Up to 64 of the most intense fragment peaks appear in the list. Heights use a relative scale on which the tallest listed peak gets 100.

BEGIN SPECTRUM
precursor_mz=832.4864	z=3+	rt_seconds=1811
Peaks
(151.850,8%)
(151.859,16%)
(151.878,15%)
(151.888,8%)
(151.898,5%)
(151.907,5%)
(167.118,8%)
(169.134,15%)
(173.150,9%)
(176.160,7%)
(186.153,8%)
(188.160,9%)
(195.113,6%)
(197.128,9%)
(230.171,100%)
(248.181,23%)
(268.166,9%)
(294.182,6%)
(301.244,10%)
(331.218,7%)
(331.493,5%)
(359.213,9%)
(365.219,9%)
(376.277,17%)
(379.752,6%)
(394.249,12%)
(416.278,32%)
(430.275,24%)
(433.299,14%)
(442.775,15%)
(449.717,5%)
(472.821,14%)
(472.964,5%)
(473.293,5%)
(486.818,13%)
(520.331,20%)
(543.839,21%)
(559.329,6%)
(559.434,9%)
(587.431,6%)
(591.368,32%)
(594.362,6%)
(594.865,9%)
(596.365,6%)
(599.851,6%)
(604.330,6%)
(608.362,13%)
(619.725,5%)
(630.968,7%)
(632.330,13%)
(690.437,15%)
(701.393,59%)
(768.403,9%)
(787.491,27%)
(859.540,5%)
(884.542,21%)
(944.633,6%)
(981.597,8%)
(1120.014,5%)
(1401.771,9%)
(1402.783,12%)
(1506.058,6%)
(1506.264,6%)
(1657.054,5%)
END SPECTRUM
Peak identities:
* 167.118 = internal PP-CO
* 169.134 = internal PV-CO
* 195.113 = internal PP
* 197.128 = internal PV
* 230.171 = cleaved tag
* 268.166 = internal PVA
* 294.182 = internal PPV
* 365.219 = internal PPVA
* 376.277 = y1
* 379.752 = b3++
* 394.249 = y6++
* 430.275 = b4++
* 433.299 = y2
* 442.775 = y7++
* 486.818 = b5++
* 520.331 = y3
* 543.839 = b6++
* 559.434 = a1
* 587.431 = b1
* 591.368 = y4
* 599.851 = b7-NH3++
* 608.362 = b7++
* 690.437 = y5
* 701.393 = b9++
* 787.491 = y6
* 859.540 = b4
* 884.542 = y7
* 981.597 = y8
* 1401.771 = b9
* 1402.783 = b9 13C
Proposed sequence: [TMT6plex]-K[TMT6plex]GNTINEADIPPPVASGK[TMT6plex]
How sure: 0.99
Modified residues: a TMT 6/10/11-plex tag on the N-terminus, a TMT 6/10/11-plex tag on K1 and a TMT 6/10/11-plex tag on K18 | Calculated monoisotopic mass: 2494.4364 Da | Explained intensity: 64% | Backbone bonds with an ion: 15 of 17 | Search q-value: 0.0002 | Protein: Coiled-coil and C2 domain-containing protein 1A (Cc2d1a, Q66HA5) | Residues: 180-197 | Species: Rattus norvegicus | Order taken from the database: G2-N3, A8-D9

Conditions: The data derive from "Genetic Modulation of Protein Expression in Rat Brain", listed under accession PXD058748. Sample: Rattus norvegicus. The sample: material: whole brain. Enzyme used for proteolysis: trypsin. The fragmentation method was HCD, and the measurements were made on Orbitrap Fusion.